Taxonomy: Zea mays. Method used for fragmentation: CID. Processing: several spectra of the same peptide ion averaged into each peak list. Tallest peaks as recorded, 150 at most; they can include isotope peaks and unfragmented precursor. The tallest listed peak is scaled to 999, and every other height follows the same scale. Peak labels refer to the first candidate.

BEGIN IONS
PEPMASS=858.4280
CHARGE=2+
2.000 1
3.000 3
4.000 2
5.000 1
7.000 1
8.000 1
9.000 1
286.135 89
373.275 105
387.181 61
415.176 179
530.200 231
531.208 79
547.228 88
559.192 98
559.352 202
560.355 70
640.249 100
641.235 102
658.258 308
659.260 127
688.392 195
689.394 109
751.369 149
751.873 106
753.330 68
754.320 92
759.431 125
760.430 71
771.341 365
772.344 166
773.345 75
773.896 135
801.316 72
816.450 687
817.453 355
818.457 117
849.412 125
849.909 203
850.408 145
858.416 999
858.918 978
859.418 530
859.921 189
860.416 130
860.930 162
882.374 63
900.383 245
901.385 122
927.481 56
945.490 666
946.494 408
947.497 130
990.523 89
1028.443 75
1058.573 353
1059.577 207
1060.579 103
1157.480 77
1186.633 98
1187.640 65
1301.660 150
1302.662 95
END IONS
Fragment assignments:
| m/z | ion |
|---|---|
| 286.135 | b3 |
| 373.275 | y3 |
| 387.181 | a4 |
| 415.176 | b4 |
| 530.200 | b5 |
| 531.208 | b5 iso1 |
| 559.352 | y4 |
| 560.355 | y4 iso1 |
| 640.249 | b6-18 |
| 641.235 | b6-17 |
| 658.258 | b6 |
| 659.260 | b6 iso1 |
| 688.392 | y5 |
| 689.394 | y5 iso1 |
| 751.369 | y13^2 |
| 751.873 | y13^2 iso1 |
| 753.330 | b7-18 |
| 754.320 | b7-17 |
| 759.431 | y6 |
| 760.430 | y6 iso1 |
| 771.341 | b7 |
| 772.344 | b7 iso1 |
| 773.345 | b7 iso2 |
| 816.450 | y7 |
| 817.453 | y7 iso1 |
| 818.457 | y7 iso2 |
| 849.412 | prec-18^2 |
| 849.909 | prec-17^2 |
| 850.408 | prec-17^2 iso1 |
| 858.416 | prec^2 |
| 858.918 | prec^2 iso1 |
| 859.418 | prec^2 iso2 |
| 859.921 | prec^2 iso3 |
| 882.374 | b8-18 |
| 900.383 | b8 |
| 901.385 | b8 iso1 |
| 927.481 | y8-18 |
| 945.490 | y8 |
| 946.494 | y8 iso1 |
| 947.497 | y8 iso2 |
| 1028.443 | b10 |
| 1058.573 | y9 |
| 1059.577 | y9 iso1 |
| 1060.579 | y9 iso2 |
| 1157.480 | b11 |
| 1186.633 | y10 |
| 1187.640 | y10 iso1 |
| 1301.660 | y11 |
| 1302.662 | y11 iso1 |
Match: VDAEDQLEGAEWLIK, confident
Monoisotopic mass: 1714.8414 Da
Backbone bonds with an ion: 11 of 14